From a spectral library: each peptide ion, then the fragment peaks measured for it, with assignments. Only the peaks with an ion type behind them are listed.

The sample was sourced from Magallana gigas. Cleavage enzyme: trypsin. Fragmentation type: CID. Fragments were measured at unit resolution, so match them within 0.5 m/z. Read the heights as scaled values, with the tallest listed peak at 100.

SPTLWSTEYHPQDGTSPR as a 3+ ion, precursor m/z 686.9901
399.25  5 b4
517.39  7 y5
567.32  4 b5-H2O
579.31  10 y10 2+
585.29  6 b5
586.40  3 b5 isotope
620.01  28 y16-H2O 3+ or y16-NH3 3+
632.38  3 y6
643.81  4 y11 2+
672.47  3 b6
738.17  58 y13 2+
831.17  100 y14 2+
857.47  10 y8
858.46  5 y8 isotope
887.79  17 y15 2+
938.20  14 y16 2+
Certainty: 99%

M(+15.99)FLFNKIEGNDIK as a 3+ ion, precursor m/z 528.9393
260.31  33 y2
267.12  18 a2
295.10  17 b2
394.83  7 y7 2+
408.25  34 b3
409.24  7 b3 isotope
589.59  89 y10 2+
646.10  100 y11 2+
663.52  77 b11 2+
675.36  37 y6
676.41  8 y6 isotope
797.41  13 b6
910.46  9 b7
Certainty: 99%